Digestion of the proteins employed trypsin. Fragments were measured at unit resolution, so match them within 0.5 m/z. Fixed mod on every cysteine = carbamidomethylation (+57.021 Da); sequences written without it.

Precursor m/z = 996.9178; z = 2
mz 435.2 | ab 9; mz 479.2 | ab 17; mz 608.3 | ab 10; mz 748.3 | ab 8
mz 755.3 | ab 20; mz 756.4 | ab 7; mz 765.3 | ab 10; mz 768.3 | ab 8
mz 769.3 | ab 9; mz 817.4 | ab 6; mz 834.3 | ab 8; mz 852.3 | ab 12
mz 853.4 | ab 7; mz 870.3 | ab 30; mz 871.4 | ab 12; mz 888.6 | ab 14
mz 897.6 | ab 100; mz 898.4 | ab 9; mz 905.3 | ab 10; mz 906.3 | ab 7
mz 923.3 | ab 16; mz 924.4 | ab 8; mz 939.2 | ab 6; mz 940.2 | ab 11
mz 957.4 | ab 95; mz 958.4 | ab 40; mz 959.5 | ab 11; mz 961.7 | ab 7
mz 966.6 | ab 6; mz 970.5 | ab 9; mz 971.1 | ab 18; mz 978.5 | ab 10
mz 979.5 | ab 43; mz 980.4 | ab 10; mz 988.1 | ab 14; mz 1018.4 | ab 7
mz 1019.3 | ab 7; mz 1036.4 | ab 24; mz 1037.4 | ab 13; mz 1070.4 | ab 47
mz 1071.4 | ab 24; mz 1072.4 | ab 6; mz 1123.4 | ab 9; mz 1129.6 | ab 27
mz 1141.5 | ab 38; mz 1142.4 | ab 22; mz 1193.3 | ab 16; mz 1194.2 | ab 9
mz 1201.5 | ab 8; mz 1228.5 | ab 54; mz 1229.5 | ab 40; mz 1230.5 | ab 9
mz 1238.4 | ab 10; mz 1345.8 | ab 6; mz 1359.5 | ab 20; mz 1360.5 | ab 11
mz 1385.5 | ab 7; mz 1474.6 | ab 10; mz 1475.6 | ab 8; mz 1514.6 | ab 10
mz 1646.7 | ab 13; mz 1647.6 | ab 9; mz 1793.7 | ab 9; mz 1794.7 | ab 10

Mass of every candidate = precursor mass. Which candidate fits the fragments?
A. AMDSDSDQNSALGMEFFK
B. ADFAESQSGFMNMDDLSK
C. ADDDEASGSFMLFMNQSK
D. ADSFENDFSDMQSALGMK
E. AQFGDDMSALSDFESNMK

The answer is AQFGDDMSALSDFESNMK, option E.

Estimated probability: 99%
Labelled peaks: y4 (479.2), y5 (608.3), b7-17 (748.3), y6 (755.3), y6 isotope (756.4), b7 (765.3), b8-18 (834.3), b8 (852.3), b8 isotope (853.4), y7 (870.3), y7 isotope (871.4), y16-18^2+ (888.6), y16^2+ (897.6), b9-18 (905.3), b9 (923.3), b9 isotope (924.4), y8-18 (939.2), y8 (957.4), y8 isotope (958.4), y17^2+ (961.7), parent-18^2+ (988.1), b10-18 (1018.4), b10-17 (1019.3), b10 (1036.4), b10 isotope (1037.4), y9 (1070.4), y9 isotope (1071.4), b11 (1123.4), y10 (1141.5), y10 isotope (1142.4), y11 (1228.5), y11 isotope (1229.5), b12 (1238.4), y12 (1359.5), y12 isotope (1360.5), b13 (1385.5), y13 (1474.6), y13 isotope (1475.6), b14 (1514.6), y15 (1646.7), y15 isotope (1647.6), y16 (1793.7), y16 isotope (1794.7)